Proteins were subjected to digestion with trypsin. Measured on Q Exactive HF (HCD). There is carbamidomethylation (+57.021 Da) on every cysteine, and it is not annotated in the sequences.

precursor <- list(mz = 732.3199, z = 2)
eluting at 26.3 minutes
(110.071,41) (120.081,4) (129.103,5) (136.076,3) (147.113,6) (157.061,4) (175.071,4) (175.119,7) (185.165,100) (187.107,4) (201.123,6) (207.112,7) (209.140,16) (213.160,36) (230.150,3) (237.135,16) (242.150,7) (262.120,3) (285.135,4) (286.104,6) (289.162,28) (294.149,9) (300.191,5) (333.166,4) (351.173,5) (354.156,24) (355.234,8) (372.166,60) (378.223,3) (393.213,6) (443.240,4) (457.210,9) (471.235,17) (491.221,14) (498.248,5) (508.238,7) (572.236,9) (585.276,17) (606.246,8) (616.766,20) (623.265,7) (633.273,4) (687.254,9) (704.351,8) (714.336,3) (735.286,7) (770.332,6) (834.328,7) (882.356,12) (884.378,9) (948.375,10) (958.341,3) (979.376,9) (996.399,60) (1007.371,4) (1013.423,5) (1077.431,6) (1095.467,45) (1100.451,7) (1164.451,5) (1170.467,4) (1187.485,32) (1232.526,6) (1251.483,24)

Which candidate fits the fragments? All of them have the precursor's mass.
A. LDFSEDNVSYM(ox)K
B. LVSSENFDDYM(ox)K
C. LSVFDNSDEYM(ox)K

B. For the b and y ions, the match counts are 3 for A, 11 for B and 6 for C.

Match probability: 0.99
Fragment annotation:
m/z 120.081: immonium F
m/z 129.103: y1-18
m/z 136.076: immonium Y
m/z 147.113: y1
m/z 185.165: a2
m/z 213.160: b2
m/z 230.150: y2-64
m/z 294.149: y2
m/z 300.191: b3
m/z 393.213: y3-64
m/z 457.210: y3
m/z 508.238: y4-64
m/z 572.236: y4
m/z 623.265: y5-64
m/z 770.332: y6-64
m/z 834.328: y6
m/z 884.378: y7-64
m/z 948.375: y7
m/z 1013.423: y8-64
m/z 1077.431: y8
m/z 1100.451: y9-64
m/z 1164.451: y9
m/z 1187.485: y10-64
m/z 1251.483: y10